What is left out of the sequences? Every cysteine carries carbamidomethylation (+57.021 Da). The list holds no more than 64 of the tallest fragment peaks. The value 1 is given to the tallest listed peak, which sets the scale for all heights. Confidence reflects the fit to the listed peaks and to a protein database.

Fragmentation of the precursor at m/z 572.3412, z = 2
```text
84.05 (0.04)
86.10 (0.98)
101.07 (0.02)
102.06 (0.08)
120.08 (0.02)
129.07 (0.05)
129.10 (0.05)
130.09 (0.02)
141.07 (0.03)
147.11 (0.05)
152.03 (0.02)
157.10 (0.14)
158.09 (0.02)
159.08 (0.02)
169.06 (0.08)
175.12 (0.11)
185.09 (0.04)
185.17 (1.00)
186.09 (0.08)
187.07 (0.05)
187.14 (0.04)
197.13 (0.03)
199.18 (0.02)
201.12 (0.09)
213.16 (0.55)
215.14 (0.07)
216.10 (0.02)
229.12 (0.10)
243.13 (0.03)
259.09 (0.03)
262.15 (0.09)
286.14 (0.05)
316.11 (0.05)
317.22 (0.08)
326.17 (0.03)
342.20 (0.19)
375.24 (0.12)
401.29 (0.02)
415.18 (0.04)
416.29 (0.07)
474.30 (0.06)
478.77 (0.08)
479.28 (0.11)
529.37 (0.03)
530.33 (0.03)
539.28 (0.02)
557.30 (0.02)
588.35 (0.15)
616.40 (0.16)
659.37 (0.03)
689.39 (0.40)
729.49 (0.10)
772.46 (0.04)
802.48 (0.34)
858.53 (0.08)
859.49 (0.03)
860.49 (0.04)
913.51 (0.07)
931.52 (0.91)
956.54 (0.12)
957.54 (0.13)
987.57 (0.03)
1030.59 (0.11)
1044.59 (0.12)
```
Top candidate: IVELTNVLSR [99%]
Organism: Synechocystis sp.; Neutral mass: 1142.668 Da
What each peak is: 185.17 a2; 86.10 L/I immonium; 931.52 y8; 213.16 b2; 689.39 y6; 802.48 y7; 342.20 b3; 588.35 y5; 375.24 y3; 1030.59 y9; 175.12 y1; 229.12 internal VE; 201.12 internal LS; 262.15 y2; 102.06 E immonium; 913.51 y8-H2O; 215.14 internal LT; 474.30 y4; 187.14 internal LT-CO; 84.05 E-H2O immonium; 243.13 internal EL; 197.13 internal LT-H2O; 216.10 internal TN; 158.09 y1-NH3
Likely interfering peptide: VGEEISIVGIK/2 at m/z 572.33, with 147.11 y1; 157.10 b2; 286.14 b3; 317.22 y3; 415.18 b4; 416.29 y4; 529.37 y5; 616.40 y6; 729.49 y7; 858.53 y8; 987.57 y9; 1044.59 y10

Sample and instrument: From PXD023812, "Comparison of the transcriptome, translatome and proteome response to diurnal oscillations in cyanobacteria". The sample was taken from Synechocystis sp. PCC 6803 substr. GT-I. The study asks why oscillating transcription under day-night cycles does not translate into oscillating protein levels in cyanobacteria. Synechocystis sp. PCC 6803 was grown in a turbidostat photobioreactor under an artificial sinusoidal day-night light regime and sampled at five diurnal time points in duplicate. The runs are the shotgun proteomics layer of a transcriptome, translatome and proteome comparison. Experimental condition: strain: PCC 6803 substrain GT-I; material: cells; medium: BG-11; setting: turbidostat photobioreactor, artificial day-night light regime, 7% CO2. The protein sample was treated with trypsin for digestion. Tandem mass spectra were obtained on Q Exactive HF by means of HCD fragmentation.